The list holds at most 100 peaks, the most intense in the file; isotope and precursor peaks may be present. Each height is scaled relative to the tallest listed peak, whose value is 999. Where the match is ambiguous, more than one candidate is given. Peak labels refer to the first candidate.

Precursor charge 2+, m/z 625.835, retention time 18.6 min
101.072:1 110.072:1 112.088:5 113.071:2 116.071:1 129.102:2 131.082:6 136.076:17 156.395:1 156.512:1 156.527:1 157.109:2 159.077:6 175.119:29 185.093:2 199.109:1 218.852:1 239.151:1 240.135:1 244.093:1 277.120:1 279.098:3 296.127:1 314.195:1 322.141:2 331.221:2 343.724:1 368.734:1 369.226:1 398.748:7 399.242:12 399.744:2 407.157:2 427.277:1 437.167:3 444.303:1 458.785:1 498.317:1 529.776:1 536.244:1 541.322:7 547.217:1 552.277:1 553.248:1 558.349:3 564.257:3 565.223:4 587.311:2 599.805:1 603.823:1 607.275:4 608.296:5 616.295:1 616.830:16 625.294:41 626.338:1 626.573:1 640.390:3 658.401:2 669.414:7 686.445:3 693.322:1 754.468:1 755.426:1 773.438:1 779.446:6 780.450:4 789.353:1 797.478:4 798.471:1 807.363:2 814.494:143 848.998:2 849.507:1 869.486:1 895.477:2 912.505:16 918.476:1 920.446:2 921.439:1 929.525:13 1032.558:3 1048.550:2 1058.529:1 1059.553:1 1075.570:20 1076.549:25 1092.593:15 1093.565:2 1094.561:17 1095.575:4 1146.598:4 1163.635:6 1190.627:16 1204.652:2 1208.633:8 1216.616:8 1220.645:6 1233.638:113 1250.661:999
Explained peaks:
- 101.072: immonium Q
- 112.088: immonium R-17
- 131.082: a2
- 136.076: immonium Y
- 157.109: y1-18
- 159.077: b2
- 175.119: y1
- 314.195: y2-17
- 322.141: b3
- 331.221: y2
- 343.724: y5^2
- 399.242: y6-17^2
- 399.744: y6-17^2 iso1
- 407.157: internal YDQ
- 427.277: y3-17
- 437.167: b4
- 444.303: y3
- 529.776: b9-18^2
- 541.322: y4-17
- 547.217: b5-18
- 558.349: y4
- 565.223: b5
- 616.830: p-18^2
- 669.414: y5-17
- 686.445: y5
- 693.322: b6
- 789.353: b7-18
- 797.478: y6-17
- 807.363: b7
- 814.494: y6
- 912.505: y7-17
- 920.446: b8
- 929.525: y7
- 1048.550: a9
- 1058.529: b9-18
- 1075.570: y8-17
- 1076.549: b9
- 1092.593: y8
- 1146.598: y9-17
- 1163.635: y9
- 1250.661: p
Peptide matches:
- SAYDQKNIRR [0.90]
Modified residues: none
Elemental formula: C52H87N19O17
Share of listed intensity explained: 83%
Backbone bonds with an ion: 9 of 9
Neutral mass: 1249.655 Da
Residues the ladder does not order: none

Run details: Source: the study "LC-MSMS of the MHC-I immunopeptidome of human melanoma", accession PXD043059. The sample was obtained from Homo sapiens. The sample: extract: MHC class I immunoprecipitated peptides. No digest: the peptides were measured without adding a protease. The peptides were measured on orbitrap.